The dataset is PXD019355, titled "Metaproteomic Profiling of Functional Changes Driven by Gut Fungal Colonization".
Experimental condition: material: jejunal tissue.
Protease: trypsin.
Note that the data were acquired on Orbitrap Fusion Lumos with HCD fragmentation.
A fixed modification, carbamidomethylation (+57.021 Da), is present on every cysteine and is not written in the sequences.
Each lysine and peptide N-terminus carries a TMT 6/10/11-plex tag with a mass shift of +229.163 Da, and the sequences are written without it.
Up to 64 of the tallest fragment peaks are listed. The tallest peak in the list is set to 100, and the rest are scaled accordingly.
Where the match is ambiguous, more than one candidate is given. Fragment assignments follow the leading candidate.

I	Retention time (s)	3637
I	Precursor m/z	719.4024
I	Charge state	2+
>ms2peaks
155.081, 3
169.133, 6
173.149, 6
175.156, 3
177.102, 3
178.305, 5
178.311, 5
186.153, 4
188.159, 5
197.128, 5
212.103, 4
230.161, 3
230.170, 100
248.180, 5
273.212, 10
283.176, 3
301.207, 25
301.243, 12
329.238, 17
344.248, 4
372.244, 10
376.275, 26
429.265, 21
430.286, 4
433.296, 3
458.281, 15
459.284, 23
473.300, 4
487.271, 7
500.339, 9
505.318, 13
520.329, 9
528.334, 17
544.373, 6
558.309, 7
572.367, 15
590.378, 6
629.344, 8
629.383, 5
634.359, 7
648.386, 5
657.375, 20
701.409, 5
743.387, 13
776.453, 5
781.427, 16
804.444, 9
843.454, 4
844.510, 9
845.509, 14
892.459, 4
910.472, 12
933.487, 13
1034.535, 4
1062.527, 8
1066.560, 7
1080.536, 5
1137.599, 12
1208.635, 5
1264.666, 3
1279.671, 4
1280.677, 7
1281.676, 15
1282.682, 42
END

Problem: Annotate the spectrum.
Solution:
230.170  whole tag
376.275  y1
301.207  b1
429.265  b3
657.375  b5
528.334  b4
781.427  y4
933.487  b7
505.318  y2
1137.599  y8
910.472  y5
273.212  a1
372.244  b2
804.444  b6
500.339  a4
1062.527  b8
634.359  y3
1066.560  y7
629.383  a5
776.453  a6
344.248  a2
892.459  y5-H2O
1034.535  a8

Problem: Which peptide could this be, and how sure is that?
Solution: {"AAGVEFEEK": "almost certain, 99%"}